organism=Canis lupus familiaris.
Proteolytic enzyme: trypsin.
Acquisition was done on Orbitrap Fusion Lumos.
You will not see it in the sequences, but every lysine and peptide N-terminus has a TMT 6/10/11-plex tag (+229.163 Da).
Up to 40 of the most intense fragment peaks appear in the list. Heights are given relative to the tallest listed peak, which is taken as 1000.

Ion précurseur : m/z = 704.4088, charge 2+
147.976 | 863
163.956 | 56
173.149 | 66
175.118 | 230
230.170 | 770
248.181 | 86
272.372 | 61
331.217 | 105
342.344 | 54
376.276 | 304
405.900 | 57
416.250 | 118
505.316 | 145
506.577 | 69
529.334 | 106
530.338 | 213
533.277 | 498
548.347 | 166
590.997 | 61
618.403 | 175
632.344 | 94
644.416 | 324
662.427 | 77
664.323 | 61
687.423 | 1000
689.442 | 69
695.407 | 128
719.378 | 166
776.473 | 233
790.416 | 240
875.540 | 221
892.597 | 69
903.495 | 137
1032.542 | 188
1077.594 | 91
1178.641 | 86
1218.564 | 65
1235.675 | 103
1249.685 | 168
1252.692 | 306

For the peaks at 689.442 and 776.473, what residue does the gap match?
The interval measures 87.031 and matches serine (S), residue mass 87.032.

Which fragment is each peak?
y1 = 376.28, y2 = 505.32, y3 = 618.40, y4 = 689.44, y5 = 776.47, y6 = 875.54, y8 = 1077.59, b1 = 331.22, b3 = 533.28, b4 = 632.34, b5 = 719.38, b6 = 790.42, b7 = 903.50, b8 = 1032.54, p-18^2 = 695.41, intact tag = 230.17

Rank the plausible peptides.
TSDVSAIEK (very high)

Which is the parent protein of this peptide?
hexokinase (HK1, A0A8C0PYV8), residues 418 to 426.